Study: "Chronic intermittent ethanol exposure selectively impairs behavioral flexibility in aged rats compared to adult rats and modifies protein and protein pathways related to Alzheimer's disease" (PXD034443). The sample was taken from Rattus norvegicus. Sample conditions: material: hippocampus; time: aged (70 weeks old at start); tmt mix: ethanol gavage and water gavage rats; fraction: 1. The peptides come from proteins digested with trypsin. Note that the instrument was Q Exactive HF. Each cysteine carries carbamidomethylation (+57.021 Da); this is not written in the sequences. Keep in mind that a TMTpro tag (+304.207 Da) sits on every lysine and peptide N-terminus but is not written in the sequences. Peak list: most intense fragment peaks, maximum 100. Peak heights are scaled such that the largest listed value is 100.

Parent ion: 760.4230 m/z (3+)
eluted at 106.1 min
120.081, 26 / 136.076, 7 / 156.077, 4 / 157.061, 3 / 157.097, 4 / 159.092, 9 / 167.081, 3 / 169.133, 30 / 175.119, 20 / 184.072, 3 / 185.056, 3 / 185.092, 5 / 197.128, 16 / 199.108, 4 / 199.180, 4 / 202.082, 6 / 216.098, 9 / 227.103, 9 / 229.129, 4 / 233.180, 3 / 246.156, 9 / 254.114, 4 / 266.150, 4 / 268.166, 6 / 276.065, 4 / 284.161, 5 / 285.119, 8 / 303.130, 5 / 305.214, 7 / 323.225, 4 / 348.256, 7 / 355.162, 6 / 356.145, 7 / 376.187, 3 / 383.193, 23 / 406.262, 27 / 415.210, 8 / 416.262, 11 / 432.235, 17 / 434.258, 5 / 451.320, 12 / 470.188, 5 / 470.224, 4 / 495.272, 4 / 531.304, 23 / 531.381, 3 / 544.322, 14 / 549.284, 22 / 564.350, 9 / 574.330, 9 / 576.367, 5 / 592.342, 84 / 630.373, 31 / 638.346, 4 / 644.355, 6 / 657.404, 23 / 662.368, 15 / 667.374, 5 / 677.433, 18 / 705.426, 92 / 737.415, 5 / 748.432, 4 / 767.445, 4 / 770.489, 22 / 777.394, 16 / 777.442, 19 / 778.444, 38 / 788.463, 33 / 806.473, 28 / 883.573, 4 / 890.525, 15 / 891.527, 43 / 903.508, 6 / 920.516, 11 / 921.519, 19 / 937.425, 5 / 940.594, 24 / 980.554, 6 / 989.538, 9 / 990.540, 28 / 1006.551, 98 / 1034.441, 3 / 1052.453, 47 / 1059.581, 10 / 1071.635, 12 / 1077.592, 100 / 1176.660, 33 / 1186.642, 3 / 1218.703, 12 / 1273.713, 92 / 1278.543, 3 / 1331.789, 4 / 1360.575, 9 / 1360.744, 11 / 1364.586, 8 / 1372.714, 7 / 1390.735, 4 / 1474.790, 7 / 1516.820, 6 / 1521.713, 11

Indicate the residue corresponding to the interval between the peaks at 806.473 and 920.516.
The difference is 114.043, which corresponds to asparagine (N), residue mass 114.043.

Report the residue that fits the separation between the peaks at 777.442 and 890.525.
The difference is 113.083, which corresponds to leucine or isoleucine (L/I), residue mass 113.084.

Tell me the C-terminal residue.
Arginine (R)

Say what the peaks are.
175.119 [y1] | 246.156 [y2] | 432.235 [y3] | 531.304 [y4] | 630.373 [y5] | 777.442 [y6] | 890.525 [y7] | 406.262 [b1] | 592.342 [b2] | 705.426 [b3] | 806.473 [b4] | 920.516 [b5] | 229.129 [y2-NH3] | 415.210 [y3-NH3] | 574.330 [b2-H2O] | 788.463 [b4-H2O] | 989.538 [b6-H2O] | 1186.642 [b8-NH3] | 1372.714 [b10-NH3] | 564.350 [a2] | 677.433 [a3] | 266.150 [int(SPV-H2O)] | 268.166 [int(PVA)] | 284.161 [int(SPV)] | 285.119 [int(TNS-H2O)] | 303.130 [int(TNS)] | 376.187 [int(DLF)] | 383.193 [int(PVAD)] | 120.081 [Imm-F] | 159.092 [Imm-W] | 305.214 [tag ion]

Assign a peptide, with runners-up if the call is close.
TWITNSPVADLFVVWAR
Est. probability: 99%
Other candidates: none

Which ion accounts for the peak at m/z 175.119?
The peak at m/z 175.119 is y1: the last residue (R), charge 1+.

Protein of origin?
Glutaryl-CoA dehydrogenase, mitochondrial (Gcdh, A6IY64), residues 220 to 236.

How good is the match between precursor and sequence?
Error in ppm: +1.6 (calculated m/z 760.4218).